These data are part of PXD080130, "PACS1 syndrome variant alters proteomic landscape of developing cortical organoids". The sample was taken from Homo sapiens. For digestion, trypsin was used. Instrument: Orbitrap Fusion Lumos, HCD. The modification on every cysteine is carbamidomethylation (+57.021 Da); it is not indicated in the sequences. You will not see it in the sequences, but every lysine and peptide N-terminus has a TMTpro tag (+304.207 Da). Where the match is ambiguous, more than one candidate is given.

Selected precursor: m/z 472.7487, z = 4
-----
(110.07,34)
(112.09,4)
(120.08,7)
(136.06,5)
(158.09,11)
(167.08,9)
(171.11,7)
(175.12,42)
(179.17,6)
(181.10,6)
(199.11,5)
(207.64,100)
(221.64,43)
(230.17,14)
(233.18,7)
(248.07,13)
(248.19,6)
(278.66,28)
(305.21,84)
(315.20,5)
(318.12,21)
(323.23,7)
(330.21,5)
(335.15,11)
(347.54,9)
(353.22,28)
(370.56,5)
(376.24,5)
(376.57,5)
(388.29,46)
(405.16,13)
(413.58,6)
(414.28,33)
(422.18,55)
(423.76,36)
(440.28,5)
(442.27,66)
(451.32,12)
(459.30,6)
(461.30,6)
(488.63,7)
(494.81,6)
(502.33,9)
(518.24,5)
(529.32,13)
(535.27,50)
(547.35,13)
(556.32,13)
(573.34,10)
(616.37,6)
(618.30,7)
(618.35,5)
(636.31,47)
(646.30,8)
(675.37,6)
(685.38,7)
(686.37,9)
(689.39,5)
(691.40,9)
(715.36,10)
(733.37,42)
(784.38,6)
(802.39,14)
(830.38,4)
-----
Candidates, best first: {"HNKS[Phospho]PTLSCR": "secure, 99%"}
PTMs: phosphorylation on S4 | Elemental formula: C64[13C]14H133N20[15N]4O25PS | Monoisotopic mass: 1886.9683 Da | Precursor error: -1.4 ppm | Explained intensity: 62% | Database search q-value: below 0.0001 | Source protein: Rho GTPase-activating protein 21 (ARHGAP21, Q5T5U3)
Fragment assignments: y1 = 175.12 | y2 = 335.15 | y3 = 422.18 | y4 = 535.27 | y5 = 636.31 | y6 = 733.37 | b1 = 442.27 | b1²⁺ = 221.64 | b2 = 556.32 | b2²⁺ = 278.66 | b3²⁺ = 494.81 | b3³⁺ = 330.21 | y1-NH3 = 158.09 | y2-NH3 = 318.12 | y3-NH3 = 405.16 | y4-NH3 = 518.24 | y5-H2O = 618.30 | y6-H2O = 715.36 | y7-H3PO4 = 802.39 | b4-H3PO4²⁺ = 529.32 | a1 = 414.28 | int(PT-CO) = 171.11 | int(PT-H2O) = 181.10 | int(PT) = 199.11 | int(SC) = 248.07 | int(NK) = 547.35 | imm. H = 110.07 | imm. R-NH3 = 112.09 | cleaved tag = 305.21